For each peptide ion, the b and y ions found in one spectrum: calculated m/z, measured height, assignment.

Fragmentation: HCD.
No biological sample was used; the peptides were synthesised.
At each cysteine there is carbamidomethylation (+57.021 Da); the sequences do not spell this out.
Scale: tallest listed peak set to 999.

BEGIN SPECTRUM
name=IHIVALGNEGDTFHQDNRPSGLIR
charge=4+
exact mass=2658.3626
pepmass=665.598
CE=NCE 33
#peak_mz | abundance | assignment
175.119 | 106 | y1
251.150 | 999 | b2
321.700 | 9 | y6++
343.193 | 8 | y9+++
364.234 | 460 | b3
431.565 | 69 | y11+++
456.772 | 475 | y8++
463.303 | 80 | b4
474.269 | 8 | b9++
480.588 | 15 | y12+++
514.271 | 104 | y13+++
514.286 | 104 | y9++
534.340 | 145 | b5
552.613 | 11 | y14+++
571.620 | 62 | y15+++
578.315 | 144 | y10++
614.634 | 30 | y16+++
642.393 | 75 | y6
646.845 | 242 | y11++
647.424 | 34 | b6
652.649 | 56 | y17+++
671.656 | 157 | y18+++
709.351 | 149 | y19+++
720.379 | 137 | y12++
733.030 | 124 | y20+++
766.052 | 57 | y21+++
770.903 | 249 | y13++
803.747 | 26 | y22+++
818.488 | 20 | b8
828.416 | 100 | y14++
856.927 | 411 | y15++
912.537 | 42 | y8
921.448 | 137 | y16++
978.470 | 91 | y17++
1006.980 | 335 | y18++
1063.522 | 125 | y19++
1099.041 | 146 | y20++
1148.575 | 18 | y21++
END SPECTRUM

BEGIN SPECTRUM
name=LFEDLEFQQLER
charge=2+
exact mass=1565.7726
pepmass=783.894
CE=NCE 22
#peak_mz | abundance | assignment
175.119 | 269 | y1
261.160 | 768 | b2
304.162 | 368 | y2
390.202 | 271 | b3
410.719 | 5 | y6++
417.246 | 282 | y3
475.241 | 8 | y7++
505.229 | 458 | b4
531.783 | 25 | y8++
545.304 | 446 | y4
618.313 | 367 | b5
653.817 | 303 | y10++
673.363 | 560 | y5
727.352 | 227 | y11++
747.356 | 387 | b6
820.431 | 999 | y6
894.424 | 156 | b7
949.474 | 840 | y7
1022.483 | 119 | b8
1062.558 | 252 | y8
1150.542 | 77 | b9
1177.585 | 388 | y9
1263.626 | 82 | b10
1306.627 | 544 | y10
1392.668 | 61 | b11
1453.696 | 33 | y11
END SPECTRUM

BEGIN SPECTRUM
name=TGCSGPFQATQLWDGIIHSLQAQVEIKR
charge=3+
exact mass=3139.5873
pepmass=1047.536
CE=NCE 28
#peak_mz | abundance | assignment
159.076 | 119 | b2
175.119 | 999 | y1
319.107 | 250 | b3
654.873 | 276 | y11++
711.415 | 227 | y12++
796.468 | 455 | y14++
843.505 | 160 | y7
853.981 | 244 | y15++
947.021 | 320 | y16++
971.563 | 208 | y8
1003.563 | 382 | y17++
1067.592 | 246 | y18++
1118.116 | 647 | y19++
1153.634 | 712 | y20++
1171.679 | 450 | y10
1217.664 | 362 | y21++
1308.738 | 314 | y11
1368.235 | 301 | y24++
1411.751 | 275 | y25++
END SPECTRUM

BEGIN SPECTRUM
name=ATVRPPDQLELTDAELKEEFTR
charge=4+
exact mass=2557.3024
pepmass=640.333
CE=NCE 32
#peak_mz | abundance | assignment
173.092 | 393 | b2
175.119 | 155 | y1
272.160 | 41 | b3
276.167 | 41 | y2
405.211 | 82 | y6++
423.235 | 162 | y3
428.262 | 311 | b4
433.230 | 295 | b8++
461.753 | 192 | y7++
489.772 | 124 | b9++
526.275 | 128 | y8++
552.278 | 247 | y4
554.293 | 142 | b10++
561.793 | 564 | y9++
619.307 | 393 | y10++
669.830 | 879 | y11++
681.320 | 620 | y5
711.023 | 139 | y18+++
726.372 | 999 | y12++
737.394 | 608 | b7
754.391 | 60 | b14++
763.057 | 271 | y19+++
790.894 | 934 | y13++
795.404 | 59 | b21+++
796.080 | 777 | y20+++
809.415 | 577 | y6
829.762 | 298 | y21+++
847.436 | 351 | y14++
865.453 | 873 | b8
911.465 | 62 | y15++
922.499 | 366 | y7
978.537 | 136 | b9
1051.542 | 251 | y8
1066.031 | 107 | y18++
1107.579 | 145 | b10
1122.579 | 149 | y9
1237.606 | 156 | y10
1338.654 | 182 | y11
1451.738 | 50 | y12
END SPECTRUM

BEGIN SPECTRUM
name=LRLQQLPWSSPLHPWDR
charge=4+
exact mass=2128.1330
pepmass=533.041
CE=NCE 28
#peak_mz | abundance | assignment
175.119 | 61 | y1
256.171 | 40 | b4++
270.192 | 20 | b2
287.143 | 38 | y4++
290.146 | 9 | y2
320.200 | 227 | b5++
355.672 | 26 | y5++
376.742 | 90 | b6++
383.277 | 13 | b3
425.269 | 11 | b7++
459.895 | 384 | y11+++
460.741 | 83 | y7++
476.225 | 11 | y3
497.589 | 8 | y12+++
504.257 | 65 | y8++
511.335 | 131 | b4
518.309 | 7 | b8++
547.773 | 194 | y9++
573.278 | 285 | y4
605.341 | 15 | b10++
639.394 | 615 | b5
640.812 | 212 | y10++
652.348 | 4 | b16+++
689.339 | 999 | y11++
710.337 | 66 | y5
745.881 | 18 | y12++
752.478 | 277 | b6
823.421 | 12 | y6
920.474 | 119 | y7
1007.506 | 43 | y8
1094.538 | 131 | y9
1280.617 | 14 | y10
END SPECTRUM

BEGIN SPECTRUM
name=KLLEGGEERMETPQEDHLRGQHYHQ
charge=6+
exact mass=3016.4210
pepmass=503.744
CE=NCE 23
#peak_mz | abundance | assignment
147.076 | 334 | y1
242.186 | 105 | b2
242.660 | 62 | b4++
271.171 | 38 | b5++
284.135 | 19 | y2
355.270 | 345 | b3
430.874 | 26 | y10+++
473.889 | 84 | y11+++
484.313 | 116 | b4
490.913 | 28 | b13+++
506.775 | 39 | b9++
516.575 | 43 | y12+++
541.334 | 72 | b5
548.926 | 999 | y13+++
572.295 | 92 | b10++
582.608 | 81 | y14+++
588.294 | 52 | y9++
598.356 | 36 | b6
636.816 | 192 | b11++
645.808 | 37 | y10++
687.340 | 109 | b12++
710.329 | 74 | y11++
822.885 | 56 | y13++
END SPECTRUM

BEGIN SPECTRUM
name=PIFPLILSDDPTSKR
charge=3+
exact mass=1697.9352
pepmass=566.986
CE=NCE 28
#peak_mz | abundance | assignment
175.119 | 18 | y1
211.144 | 335 | b2
294.677 | 165 | y5++
303.214 | 3 | y2
352.190 | 58 | y6++
358.213 | 163 | b3
390.246 | 13 | y3
409.704 | 16 | y7++
453.220 | 57 | y8++
455.265 | 13 | b4
491.294 | 17 | y4
509.762 | 68 | y9++
566.304 | 61 | y10++
568.349 | 107 | b5
588.346 | 178 | y5
622.846 | 35 | y11++
671.372 | 617 | y12++
681.433 | 169 | b6
703.373 | 53 | y6
744.906 | 999 | y13++
794.517 | 29 | b7
801.448 | 129 | y14++
818.400 | 59 | y7
881.549 | 4 | b8
905.432 | 155 | y8
996.576 | 12 | b9
1018.516 | 96 | y9
1111.603 | 23 | b10
1131.600 | 22 | y10
1244.684 | 10 | y11
1341.737 | 4 | y12
END SPECTRUM

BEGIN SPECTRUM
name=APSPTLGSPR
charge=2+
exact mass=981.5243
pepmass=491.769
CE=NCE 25
#peak_mz | abundance | assignment
169.097 | 434 | b2
175.119 | 7 | y1
256.129 | 456 | b3
265.158 | 8 | y5++
272.172 | 38 | y2
315.682 | 24 | y6++
353.182 | 19 | b4
359.204 | 46 | y3
364.208 | 999 | y7++
407.725 | 456 | y8++
416.225 | 355 | y4
454.230 | 21 | b5
456.251 | 987 | y9++
529.309 | 143 | y5
567.314 | 42 | b6
624.335 | 8 | b7
630.357 | 122 | y6
711.367 | 8 | b8
727.410 | 664 | y7
808.420 | 1 | b9
814.442 | 532 | y8
911.495 | 27 | y9
END SPECTRUM

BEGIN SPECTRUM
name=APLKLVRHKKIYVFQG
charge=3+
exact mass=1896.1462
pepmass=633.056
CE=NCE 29
#peak_mz | abundance | assignment
169.097 | 406 | b2
204.098 | 396 | y2
282.181 | 175 | b3
351.166 | 191 | y3
724.467 | 313 | b12++
744.446 | 163 | y12++
774.001 | 983 | b13++
808.493 | 186 | y13++
847.535 | 999 | b14++
865.035 | 228 | y14++
END SPECTRUM

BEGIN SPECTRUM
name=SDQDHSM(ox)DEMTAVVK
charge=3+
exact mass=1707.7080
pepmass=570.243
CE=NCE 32
#peak_mz | abundance | assignment
147.113 | 652 | y1
203.066 | 846 | b2
246.181 | 897 | y2
259.171 | 39 | y5++
324.691 | 38 | y6++
331.125 | 57 | b3
345.250 | 254 | y3
416.287 | 392 | y4
466.656 | 219 | b8++
517.334 | 976 | y5
531.177 | 136 | b9++
583.211 | 130 | b5
632.289 | 297 | y11++
648.375 | 999 | y6
670.243 | 118 | b6
689.802 | 381 | y12++
753.832 | 453 | y13++
777.417 | 300 | y7
811.345 | 426 | y14++
817.278 | 86 | b7
892.444 | 306 | y8
932.305 | 237 | b8
1039.480 | 91 | y9
1061.348 | 219 | b9
1126.512 | 141 | y10
1192.388 | 33 | b10
1364.473 | 36 | b12
END SPECTRUM

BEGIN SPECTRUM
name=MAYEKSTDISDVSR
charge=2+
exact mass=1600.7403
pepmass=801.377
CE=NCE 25
#peak_mz | abundance | assignment
175.119 | 54 | y1
203.085 | 144 | b2
262.151 | 59 | y2
361.219 | 217 | y3
366.148 | 238 | b3
476.246 | 48 | y4
495.191 | 317 | b4
554.286 | 246 | y10++
563.278 | 170 | y5
618.807 | 171 | y11++
623.286 | 122 | b5
676.362 | 293 | y6
700.339 | 519 | y12++
710.318 | 117 | b6
735.857 | 210 | y13++
791.389 | 140 | y7
811.365 | 42 | b7
892.437 | 279 | y8
926.392 | 158 | b8
979.469 | 999 | y9
1039.476 | 64 | b9
1107.564 | 352 | y10
1126.509 | 22 | b10
1236.607 | 148 | y11
1241.535 | 101 | b11
1340.604 | 18 | b12
1399.670 | 42 | y12
1427.636 | 11 | b13
END SPECTRUM

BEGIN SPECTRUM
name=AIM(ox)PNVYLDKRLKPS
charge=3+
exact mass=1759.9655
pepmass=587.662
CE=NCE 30
#peak_mz | abundance | assignment
106.050 | 84 | y1
185.128 | 507 | b2
203.103 | 392 | y2
331.198 | 37 | y3
332.164 | 409 | b3
364.742 | 295 | y6++
560.330 | 109 | y9++
609.864 | 32 | y10++
666.885 | 49 | y11++
715.412 | 999 | y12++
728.478 | 94 | y6
788.929 | 232 | y13++
843.505 | 86 | y7
956.589 | 26 | y8
1119.652 | 65 | y9
1218.720 | 30 | y10
END SPECTRUM

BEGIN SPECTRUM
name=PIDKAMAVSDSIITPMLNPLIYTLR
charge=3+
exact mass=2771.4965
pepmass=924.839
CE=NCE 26
#peak_mz | abundance | assignment
175.119 | 103 | y1
211.144 | 120 | b2
326.171 | 50 | b3
389.251 | 58 | y3
438.271 | 52 | y7++
457.244 | 79 | b9++
514.758 | 83 | b10++
552.314 | 158 | y4
558.274 | 263 | b11++
614.816 | 202 | b12++
656.344 | 84 | b6
665.398 | 66 | y5
665.881 | 791 | y11++
671.358 | 95 | b13++
716.405 | 314 | y12++
721.882 | 322 | b14++
727.381 | 130 | b7
770.408 | 120 | b15++
826.449 | 250 | b8
875.535 | 382 | y7
949.492 | 69 | b18++
989.578 | 303 | y8
1028.508 | 107 | b10
1115.540 | 154 | b11
1228.624 | 193 | b12
1330.755 | 999 | y11
1341.708 | 139 | b13
1431.803 | 332 | y12
1442.756 | 141 | b14
1544.887 | 112 | y13
END SPECTRUM